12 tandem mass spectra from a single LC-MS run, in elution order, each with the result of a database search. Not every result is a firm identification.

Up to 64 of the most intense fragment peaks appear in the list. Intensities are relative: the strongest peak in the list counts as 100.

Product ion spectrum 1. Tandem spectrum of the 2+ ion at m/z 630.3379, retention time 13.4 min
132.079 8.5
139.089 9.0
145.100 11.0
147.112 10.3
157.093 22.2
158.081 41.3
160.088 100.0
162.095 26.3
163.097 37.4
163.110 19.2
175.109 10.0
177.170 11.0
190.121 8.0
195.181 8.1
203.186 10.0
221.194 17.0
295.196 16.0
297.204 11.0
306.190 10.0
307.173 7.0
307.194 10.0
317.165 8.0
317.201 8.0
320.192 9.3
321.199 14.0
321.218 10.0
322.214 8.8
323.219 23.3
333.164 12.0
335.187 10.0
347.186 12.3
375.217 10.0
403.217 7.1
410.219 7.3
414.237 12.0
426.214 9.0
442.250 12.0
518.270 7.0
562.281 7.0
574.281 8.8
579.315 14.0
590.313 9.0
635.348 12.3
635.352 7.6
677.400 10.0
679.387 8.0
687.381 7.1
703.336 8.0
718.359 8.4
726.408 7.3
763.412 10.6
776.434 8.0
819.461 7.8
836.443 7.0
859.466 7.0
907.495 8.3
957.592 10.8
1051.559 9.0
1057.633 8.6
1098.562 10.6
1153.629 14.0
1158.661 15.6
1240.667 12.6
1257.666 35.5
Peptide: none found

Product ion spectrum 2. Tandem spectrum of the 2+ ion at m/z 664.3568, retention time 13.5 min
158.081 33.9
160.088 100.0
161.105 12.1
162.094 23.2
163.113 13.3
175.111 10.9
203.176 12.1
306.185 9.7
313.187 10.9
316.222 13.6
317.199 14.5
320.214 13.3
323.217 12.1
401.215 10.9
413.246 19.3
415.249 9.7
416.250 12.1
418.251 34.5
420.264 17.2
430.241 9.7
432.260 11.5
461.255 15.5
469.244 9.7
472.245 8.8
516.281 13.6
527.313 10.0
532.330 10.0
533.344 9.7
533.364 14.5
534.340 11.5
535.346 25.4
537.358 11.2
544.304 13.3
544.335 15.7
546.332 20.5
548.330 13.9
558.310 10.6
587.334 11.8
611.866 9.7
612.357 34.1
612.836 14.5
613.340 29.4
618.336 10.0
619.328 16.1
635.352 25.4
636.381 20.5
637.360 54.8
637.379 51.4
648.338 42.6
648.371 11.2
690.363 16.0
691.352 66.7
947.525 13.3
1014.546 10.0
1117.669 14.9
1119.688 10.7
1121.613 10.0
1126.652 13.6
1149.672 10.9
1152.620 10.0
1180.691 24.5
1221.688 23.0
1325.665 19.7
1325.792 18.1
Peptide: no confident match

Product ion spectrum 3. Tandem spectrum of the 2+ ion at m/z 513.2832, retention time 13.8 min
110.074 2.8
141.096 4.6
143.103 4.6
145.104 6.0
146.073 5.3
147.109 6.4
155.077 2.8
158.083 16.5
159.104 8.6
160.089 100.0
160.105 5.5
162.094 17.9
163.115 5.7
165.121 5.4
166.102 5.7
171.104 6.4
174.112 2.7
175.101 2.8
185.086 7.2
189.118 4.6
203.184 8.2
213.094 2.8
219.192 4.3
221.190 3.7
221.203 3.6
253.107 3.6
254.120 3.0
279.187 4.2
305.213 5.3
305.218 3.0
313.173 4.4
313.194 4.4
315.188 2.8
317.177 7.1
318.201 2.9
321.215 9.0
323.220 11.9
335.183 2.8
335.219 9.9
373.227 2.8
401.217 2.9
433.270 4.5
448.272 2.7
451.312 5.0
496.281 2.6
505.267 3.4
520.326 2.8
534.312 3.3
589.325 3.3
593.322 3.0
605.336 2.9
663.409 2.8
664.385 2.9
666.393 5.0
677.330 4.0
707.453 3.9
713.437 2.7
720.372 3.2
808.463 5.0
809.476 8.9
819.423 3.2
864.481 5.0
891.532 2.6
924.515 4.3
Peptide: unassigned

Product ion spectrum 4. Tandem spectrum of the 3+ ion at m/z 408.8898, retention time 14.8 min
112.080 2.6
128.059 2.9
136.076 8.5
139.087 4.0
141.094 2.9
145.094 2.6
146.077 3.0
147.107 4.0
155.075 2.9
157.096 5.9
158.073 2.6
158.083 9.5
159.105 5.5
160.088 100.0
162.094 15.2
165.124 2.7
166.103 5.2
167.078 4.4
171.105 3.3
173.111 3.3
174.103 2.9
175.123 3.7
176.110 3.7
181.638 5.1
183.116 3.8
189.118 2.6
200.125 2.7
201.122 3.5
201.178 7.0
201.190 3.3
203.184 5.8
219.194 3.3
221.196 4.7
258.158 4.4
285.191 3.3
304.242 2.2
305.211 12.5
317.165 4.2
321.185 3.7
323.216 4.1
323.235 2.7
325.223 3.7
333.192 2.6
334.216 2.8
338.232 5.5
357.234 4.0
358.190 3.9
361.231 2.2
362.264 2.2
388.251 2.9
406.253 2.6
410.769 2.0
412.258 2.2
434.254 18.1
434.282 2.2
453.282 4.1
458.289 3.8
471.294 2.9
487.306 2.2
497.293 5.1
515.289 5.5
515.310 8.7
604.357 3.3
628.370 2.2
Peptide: no confident match

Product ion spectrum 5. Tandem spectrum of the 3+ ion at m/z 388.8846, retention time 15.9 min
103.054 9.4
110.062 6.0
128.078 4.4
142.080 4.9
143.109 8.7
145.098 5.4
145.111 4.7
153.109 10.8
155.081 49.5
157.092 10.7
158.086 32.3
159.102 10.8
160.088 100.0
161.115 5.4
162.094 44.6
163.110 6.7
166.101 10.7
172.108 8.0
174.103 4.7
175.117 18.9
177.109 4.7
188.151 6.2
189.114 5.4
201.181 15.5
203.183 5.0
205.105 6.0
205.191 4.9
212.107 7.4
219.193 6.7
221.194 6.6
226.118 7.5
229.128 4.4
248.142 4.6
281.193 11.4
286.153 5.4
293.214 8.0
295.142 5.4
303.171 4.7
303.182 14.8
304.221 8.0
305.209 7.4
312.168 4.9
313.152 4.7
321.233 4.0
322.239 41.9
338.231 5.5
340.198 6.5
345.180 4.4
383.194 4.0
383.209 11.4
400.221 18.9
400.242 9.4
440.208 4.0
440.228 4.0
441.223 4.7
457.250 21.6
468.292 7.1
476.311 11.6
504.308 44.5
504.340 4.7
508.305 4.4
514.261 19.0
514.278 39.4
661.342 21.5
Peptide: unassigned

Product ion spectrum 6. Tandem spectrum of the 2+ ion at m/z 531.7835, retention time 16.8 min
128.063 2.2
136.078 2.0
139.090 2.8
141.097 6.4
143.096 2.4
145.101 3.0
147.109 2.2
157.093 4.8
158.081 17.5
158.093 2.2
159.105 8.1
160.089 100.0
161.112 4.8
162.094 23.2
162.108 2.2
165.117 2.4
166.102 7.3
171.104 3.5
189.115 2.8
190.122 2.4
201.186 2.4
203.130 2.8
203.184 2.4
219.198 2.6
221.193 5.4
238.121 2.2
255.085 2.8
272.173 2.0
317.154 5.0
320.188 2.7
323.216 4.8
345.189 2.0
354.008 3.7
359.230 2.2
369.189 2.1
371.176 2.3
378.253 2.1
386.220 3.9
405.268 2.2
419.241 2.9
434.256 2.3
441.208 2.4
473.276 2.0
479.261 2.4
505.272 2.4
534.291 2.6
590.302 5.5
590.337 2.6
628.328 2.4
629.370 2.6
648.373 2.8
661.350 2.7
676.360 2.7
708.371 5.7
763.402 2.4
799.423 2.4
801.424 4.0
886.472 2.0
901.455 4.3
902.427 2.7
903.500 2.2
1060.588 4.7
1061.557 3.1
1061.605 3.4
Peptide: no peptide assigned

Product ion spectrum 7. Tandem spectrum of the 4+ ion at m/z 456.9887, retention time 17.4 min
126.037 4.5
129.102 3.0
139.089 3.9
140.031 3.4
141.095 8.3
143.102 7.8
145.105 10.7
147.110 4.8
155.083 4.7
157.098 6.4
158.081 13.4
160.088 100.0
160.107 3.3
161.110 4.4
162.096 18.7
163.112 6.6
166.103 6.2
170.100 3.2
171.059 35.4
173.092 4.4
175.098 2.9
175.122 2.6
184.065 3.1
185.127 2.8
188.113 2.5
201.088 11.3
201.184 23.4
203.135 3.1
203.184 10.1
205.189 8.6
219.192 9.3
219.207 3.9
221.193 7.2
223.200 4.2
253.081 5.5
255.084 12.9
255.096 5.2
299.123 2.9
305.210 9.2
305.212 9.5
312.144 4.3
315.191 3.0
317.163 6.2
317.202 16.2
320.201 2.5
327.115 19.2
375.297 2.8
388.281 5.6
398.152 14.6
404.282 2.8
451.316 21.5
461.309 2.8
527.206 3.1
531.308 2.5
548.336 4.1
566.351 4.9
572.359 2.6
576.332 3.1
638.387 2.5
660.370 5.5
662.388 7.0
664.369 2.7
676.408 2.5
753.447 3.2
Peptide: no confident match

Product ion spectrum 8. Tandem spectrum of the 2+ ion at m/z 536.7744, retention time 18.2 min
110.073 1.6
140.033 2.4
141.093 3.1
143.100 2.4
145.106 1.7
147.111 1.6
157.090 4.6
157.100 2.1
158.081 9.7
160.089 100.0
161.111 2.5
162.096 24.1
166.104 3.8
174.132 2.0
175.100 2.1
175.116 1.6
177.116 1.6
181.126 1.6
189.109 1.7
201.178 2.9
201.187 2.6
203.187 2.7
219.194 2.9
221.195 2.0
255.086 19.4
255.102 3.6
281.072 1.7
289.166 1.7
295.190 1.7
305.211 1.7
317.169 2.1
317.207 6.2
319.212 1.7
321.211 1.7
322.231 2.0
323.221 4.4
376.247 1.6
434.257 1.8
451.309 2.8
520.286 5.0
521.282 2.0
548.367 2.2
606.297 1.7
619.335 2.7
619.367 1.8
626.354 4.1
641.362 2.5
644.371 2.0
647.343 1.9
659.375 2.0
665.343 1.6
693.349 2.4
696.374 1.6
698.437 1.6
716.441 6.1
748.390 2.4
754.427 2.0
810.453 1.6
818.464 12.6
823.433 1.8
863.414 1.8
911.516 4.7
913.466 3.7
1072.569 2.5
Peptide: no peptide assigned

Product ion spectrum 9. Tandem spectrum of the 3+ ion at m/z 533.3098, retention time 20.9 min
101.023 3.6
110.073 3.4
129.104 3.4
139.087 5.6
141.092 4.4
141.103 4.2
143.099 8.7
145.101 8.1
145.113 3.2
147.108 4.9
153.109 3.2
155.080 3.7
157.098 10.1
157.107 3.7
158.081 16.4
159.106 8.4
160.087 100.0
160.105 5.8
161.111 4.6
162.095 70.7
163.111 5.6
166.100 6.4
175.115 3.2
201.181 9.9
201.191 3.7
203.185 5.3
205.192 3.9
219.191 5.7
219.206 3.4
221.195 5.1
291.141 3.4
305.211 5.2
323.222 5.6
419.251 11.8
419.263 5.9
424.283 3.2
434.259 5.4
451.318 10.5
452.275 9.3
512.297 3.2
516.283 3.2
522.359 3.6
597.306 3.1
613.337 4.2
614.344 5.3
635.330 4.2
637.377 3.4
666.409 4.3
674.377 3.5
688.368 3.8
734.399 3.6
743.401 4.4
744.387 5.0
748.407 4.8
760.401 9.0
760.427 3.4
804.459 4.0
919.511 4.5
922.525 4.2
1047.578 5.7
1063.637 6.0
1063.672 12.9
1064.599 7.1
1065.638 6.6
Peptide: unassigned

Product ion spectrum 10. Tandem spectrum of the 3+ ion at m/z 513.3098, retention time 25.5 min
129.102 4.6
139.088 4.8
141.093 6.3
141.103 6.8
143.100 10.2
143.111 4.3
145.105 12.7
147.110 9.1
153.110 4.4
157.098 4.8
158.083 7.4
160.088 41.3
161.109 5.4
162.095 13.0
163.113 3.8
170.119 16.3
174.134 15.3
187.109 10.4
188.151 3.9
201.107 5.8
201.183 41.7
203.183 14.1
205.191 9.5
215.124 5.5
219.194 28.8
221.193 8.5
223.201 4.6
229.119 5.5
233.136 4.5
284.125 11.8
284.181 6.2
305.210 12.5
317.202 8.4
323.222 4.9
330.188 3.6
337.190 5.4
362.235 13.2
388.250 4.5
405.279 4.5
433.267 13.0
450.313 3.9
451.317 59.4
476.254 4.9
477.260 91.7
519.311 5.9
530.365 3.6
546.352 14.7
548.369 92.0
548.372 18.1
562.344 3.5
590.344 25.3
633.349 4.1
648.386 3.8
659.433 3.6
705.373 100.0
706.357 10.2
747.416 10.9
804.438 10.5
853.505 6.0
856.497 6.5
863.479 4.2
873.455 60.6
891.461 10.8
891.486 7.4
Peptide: [iTRAQ8plex]-GDIDVSVPK[iTRAQ8plex] (0.90)
Ion assignments: internal VS at 187.109, internal DI at 229.119, cleaved tag at 305.210, b1+ at 362.235, y1+ at 451.317, b2+ at 477.260, y2+ at 548.372, a3+ at 562.344, b3+ at 590.344, b4+ at 705.373, b5+ at 804.438, a6+ at 863.479, b6-H2O+ at 873.455, b6+ at 891.461

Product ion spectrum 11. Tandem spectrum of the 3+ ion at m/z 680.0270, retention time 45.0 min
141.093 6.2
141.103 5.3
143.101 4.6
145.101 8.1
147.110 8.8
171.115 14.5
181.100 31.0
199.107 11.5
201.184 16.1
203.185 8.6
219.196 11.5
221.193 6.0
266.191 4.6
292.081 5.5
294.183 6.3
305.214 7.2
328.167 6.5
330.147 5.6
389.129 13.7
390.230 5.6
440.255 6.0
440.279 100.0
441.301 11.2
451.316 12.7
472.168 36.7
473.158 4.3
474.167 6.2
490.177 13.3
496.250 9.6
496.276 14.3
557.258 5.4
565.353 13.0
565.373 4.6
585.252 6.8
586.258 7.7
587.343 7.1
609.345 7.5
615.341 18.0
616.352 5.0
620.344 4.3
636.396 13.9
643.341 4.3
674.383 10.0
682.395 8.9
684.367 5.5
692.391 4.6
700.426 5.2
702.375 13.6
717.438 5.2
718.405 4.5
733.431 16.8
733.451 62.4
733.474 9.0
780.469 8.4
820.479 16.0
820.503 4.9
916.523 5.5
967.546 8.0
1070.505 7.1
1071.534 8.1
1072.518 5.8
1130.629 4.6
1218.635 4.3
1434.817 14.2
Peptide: no peptide assigned

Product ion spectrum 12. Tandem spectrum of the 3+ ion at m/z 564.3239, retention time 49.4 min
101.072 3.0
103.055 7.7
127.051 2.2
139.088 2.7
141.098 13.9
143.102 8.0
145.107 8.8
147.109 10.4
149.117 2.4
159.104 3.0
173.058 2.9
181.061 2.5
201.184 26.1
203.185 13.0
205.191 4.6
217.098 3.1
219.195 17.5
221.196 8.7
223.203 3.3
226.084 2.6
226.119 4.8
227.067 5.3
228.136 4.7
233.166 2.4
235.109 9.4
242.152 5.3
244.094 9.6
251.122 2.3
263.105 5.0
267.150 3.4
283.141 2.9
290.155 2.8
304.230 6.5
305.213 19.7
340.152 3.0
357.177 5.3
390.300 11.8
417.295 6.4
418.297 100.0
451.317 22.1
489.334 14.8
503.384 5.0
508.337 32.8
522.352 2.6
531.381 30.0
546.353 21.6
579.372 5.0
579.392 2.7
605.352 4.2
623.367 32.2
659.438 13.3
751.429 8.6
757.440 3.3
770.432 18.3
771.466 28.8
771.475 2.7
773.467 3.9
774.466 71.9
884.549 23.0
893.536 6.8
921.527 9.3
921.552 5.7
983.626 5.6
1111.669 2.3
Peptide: no reliable match

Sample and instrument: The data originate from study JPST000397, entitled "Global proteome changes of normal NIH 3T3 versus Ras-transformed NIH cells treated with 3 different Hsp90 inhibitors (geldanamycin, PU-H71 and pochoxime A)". Sample origin: Mus musculus. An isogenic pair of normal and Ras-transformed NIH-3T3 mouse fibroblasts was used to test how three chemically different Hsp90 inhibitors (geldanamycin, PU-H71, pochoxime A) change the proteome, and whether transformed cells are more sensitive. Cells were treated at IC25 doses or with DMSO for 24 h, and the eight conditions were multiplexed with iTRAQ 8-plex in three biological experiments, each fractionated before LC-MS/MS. enzyme=trypsin. Spectra from TripleTOF 5600.